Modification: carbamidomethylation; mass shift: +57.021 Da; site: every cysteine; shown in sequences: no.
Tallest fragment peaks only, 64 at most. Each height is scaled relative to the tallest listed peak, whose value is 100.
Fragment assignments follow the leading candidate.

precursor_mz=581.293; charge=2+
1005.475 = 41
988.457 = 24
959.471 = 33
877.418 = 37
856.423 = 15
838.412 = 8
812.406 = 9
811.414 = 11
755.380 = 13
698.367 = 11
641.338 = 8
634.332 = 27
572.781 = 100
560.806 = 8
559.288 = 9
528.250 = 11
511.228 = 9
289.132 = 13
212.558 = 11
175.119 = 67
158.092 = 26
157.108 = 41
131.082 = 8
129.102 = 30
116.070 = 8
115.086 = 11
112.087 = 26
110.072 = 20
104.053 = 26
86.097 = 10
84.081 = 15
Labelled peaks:
- 86.10: Imm-L/I
- 104.05: Imm-M
- 112.09: Imm-R-NH3
- 157.11: y1-H2O
- 158.09: y1-NH3
- 175.12: y1
- 289.13: y2-NH3
- 511.23: b5-NH3
- 528.25: b5
- 572.78: precursor-NH3++
- 634.33: y6
- 641.34: b6
- 698.37: b7
- 755.38: b8
- 838.41: b9-H2O
- 856.42: b9
- 877.42: y9
- 988.46: y10-NH3
- 1005.48: y10
Ranked matches:
1) RQGGELGGTMR, probability 99%
Modifications: none | Elemental formula: C45H80N18O16S | Explained intensity: 75% | Bonds covered: 8 of 10 | Order taken from the database: G3-E5

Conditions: The sample material stems from Hyphomicrobium sp. MC8b. The sample: strain: MC8b; material: cells; medium: mineral minimal medium; time: exponential phase; genome: PRJEB40967. The protein sample was treated with trypsin for digestion. Measured on Q Exactive HF.